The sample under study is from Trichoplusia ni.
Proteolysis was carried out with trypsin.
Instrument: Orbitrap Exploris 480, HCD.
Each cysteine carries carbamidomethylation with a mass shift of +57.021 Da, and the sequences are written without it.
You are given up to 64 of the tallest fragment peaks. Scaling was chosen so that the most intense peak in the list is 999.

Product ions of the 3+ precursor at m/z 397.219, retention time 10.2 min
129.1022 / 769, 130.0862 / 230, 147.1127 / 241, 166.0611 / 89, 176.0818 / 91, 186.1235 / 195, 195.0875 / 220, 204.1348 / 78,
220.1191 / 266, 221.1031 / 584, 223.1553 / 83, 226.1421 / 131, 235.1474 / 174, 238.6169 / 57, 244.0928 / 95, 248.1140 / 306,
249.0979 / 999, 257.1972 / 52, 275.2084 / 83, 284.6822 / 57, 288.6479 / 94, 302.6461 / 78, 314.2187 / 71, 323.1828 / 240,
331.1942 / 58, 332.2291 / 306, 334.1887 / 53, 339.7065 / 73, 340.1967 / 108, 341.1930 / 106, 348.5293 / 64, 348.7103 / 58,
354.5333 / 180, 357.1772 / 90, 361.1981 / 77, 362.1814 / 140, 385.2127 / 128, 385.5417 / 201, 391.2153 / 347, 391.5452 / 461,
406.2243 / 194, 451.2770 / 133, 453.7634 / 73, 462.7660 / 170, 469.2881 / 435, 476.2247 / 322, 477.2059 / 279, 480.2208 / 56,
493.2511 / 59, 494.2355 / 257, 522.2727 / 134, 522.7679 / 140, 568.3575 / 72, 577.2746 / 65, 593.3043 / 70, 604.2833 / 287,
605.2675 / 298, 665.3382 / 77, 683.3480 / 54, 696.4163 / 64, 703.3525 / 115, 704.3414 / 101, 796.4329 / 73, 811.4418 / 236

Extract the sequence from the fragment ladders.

Taking the precursor at m/z 397.219 with its charge of 3+, we get a neutral mass of 1188.635 Da.

In the y series, reading runs from the C-terminus and begins at water plus a proton (19.018):
y1 147.1127: +128.0949 = K
y2 275.2084: +128.0957 = K
y3 332.2291: +57.0207 = G
y4 469.2881: +137.0590 = H
y5 568.3575: +99.0694 = V
y6 696.4163: +128.0588 = Q
y7 811.4418: +115.0255 = D
Step from the last y ion to MH+: 378.20 = a gap of unknown composition

That gives (378.20 Da)DQVHGKK; these steps do not settle the rest.

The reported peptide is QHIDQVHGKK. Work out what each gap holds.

- QHI: calculated 378.202, observed 378.20
The whole peptide comes to 1188.636 Da, against 1188.635 measured.

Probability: 99%
Labelled peaks: 249.10 (b2-NH3); 129.10 (y1-H2O); 391.55 (parent-NH3+++); 469.29 (y4); 391.22 (parent-H2O+++); 476.22 (b4-H2O); 248.11 (b2-H2O); 332.23 (y3); 605.27 (b5-NH3); 604.28 (b5-H2O); 477.21 (b4-NH3); 494.24 (b4); 147.11 (y1); 323.18 (int. HGK); 811.44 (y7); 130.09 (y1-NH3); 195.09 (int. HG); 186.12 (int. GK); 406.22 (y7++); 354.53 (y9+++); 235.15 (y4++); 462.77 (y8++); 362.18 (b3-NH3); 522.27 (b9++); 451.28 (y4-H2O); 703.35 (b6-H2O); 340.20 (y6-NH3++); 704.34 (b6-NH3); 244.09 (int. DQ); 357.18 (int. IDQ); 275.21 (y2); 302.65 (b5-H2O++); 361.20 (b3-H2O); 453.76 (y8-H2O++); 568.36 (y5); 314.22 (y3-H2O); 696.42 (y6); 348.71 (y6++); 284.68 (y5++); 238.62 (b4-H2O++); 480.22 (int. DQVH); 257.20 (y2-H2O)